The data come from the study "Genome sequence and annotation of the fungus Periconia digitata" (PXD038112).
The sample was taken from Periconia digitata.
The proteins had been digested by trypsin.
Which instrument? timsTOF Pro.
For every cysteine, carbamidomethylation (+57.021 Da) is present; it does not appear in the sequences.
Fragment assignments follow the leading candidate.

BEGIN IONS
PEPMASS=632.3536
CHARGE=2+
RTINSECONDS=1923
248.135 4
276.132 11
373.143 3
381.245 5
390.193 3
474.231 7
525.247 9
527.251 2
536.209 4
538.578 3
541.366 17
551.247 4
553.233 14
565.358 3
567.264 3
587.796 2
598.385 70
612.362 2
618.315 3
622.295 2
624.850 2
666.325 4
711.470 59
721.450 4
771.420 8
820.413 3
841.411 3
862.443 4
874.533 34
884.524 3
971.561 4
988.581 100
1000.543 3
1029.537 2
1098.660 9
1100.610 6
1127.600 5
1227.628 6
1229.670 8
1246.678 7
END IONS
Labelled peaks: 248.135 is a2, 276.132 is b2, 373.143 is b3-NH3, 381.245 is internal-IGPL, 536.209 is b4-NH3, 541.366 is y5, 553.233 is b4, 598.385 is y6, 666.325 is b5, 711.470 is y7, 874.533 is y8, 971.561 is y9-NH3, 988.581 is y9, 1029.537 is b9-NH3
Suggested sequence: FQNYIGPLLAK - 99%
Mass error: -7.6 ppm
Explained intensity: 74%
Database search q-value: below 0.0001
Order not shown by the fragments: F1-Q2, P7-K11